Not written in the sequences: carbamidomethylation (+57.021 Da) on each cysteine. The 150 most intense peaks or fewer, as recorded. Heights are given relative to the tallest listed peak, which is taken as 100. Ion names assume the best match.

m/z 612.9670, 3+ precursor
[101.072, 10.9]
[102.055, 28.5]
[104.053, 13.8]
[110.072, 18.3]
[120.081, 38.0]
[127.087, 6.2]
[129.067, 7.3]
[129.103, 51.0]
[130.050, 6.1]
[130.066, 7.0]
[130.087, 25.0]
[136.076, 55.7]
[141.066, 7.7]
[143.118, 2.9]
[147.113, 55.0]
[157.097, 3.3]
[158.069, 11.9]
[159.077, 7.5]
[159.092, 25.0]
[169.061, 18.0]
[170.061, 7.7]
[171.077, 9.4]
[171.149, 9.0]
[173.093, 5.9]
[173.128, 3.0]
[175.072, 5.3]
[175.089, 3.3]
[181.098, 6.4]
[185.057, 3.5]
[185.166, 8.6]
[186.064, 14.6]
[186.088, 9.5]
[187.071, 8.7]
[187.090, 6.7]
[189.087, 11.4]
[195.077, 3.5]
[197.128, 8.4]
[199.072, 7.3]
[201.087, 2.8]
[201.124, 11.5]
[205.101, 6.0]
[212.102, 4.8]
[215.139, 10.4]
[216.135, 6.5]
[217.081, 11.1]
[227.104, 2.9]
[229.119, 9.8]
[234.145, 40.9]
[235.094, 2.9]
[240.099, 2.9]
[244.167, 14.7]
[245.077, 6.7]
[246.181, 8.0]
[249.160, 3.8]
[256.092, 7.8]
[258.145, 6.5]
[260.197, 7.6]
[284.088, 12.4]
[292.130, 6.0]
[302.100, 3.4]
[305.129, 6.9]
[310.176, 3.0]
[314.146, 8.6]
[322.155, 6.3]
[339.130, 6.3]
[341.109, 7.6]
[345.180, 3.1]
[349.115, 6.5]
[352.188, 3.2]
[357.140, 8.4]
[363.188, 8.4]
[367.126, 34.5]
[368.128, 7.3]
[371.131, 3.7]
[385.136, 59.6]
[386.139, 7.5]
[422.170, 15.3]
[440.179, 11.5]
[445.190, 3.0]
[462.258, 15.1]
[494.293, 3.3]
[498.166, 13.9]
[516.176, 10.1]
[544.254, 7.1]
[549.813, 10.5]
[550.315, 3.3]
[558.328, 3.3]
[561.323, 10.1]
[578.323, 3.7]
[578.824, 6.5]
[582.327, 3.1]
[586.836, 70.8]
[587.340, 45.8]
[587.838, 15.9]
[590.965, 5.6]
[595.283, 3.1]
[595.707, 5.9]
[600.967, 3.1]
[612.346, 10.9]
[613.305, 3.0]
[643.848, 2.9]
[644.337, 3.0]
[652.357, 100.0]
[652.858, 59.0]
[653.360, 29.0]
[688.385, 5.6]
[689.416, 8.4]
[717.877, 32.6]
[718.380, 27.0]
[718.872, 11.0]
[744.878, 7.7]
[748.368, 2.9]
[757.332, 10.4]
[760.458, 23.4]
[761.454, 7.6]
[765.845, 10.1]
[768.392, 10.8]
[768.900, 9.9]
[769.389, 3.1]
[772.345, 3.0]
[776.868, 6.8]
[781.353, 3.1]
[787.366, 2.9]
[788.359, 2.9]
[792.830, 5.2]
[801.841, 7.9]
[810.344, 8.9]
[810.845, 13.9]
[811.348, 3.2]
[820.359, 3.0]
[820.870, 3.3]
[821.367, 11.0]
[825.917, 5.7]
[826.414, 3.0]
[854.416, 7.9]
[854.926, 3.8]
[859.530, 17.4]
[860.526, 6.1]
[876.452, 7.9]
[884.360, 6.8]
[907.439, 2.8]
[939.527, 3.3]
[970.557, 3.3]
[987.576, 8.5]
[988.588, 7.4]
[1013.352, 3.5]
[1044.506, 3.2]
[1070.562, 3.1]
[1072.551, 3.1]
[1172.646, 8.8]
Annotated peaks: 147.113: y1; 234.145: y2; 363.188: y3; 462.258: y4; 561.323: y5; 689.416: y6; 760.458: y7; 859.530: y8; 987.576: y9; 494.293: y9^2; 558.328: y10^2; 1172.646: y11; 586.836: y11^2; 652.357: y12^2; 717.877: y13^2; 768.392: y14^2; 825.917: y15^2; 854.416: y16^2; 187.071: b2; 302.100: b3; 129.103: y1-H2O; 130.087: y1-NH3; 216.135: y2-H2O; 345.180: y3-H2O; 173.093: y3-H2O^2; 970.557: y9-NH3; 549.813: y10-NH3^2; 578.323: y11-NH3^2; 643.848: y12-NH3^2; 169.061: b2-H2O; 284.088: b3-H2O; 385.136: b4-H2O; 516.176: b5-H2O; 102.055: a1; 159.077: a2; 186.088: int. GQ; 189.087: int. DT-CO; 199.072: int. DT-H2O; 201.124: int. VE-CO; 217.081: int. DT; 229.119: int. VE; 314.146: int. GQQ; 445.190: int. MGQQ; 101.072: imm. Q; 104.053: imm. M; 386.139: b4-H2O iso1; 550.315: y10-NH3^2 iso1; 587.340: y11^2 iso1; 587.838: y11^2 iso2; 652.858: y12^2 iso1; 653.360: y12^2 iso2; 718.380: y13^2 iso1; 768.900: y14^2 iso1; 826.414: y15^2 iso1; 854.926: y16^2 iso1; 860.526: y8 iso1; 988.588: y9 iso1
Top candidate: EGDTMMGQQVAKVVESK
Match confidence: confident, 99%
Mods: none; Mass error: +1.9 ppm; Share of listed intensity explained: 58%; Protein: Prostaglandin reductase 1 (PTGR1, Q14914); Species: Homo sapiens

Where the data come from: The sample material stems from Homo sapiens. Recorded for this sample: method: Q Exactive, LC-MS/MS. The proteins were cleaved with trypsin. For these spectra the fragmentation method was HCD.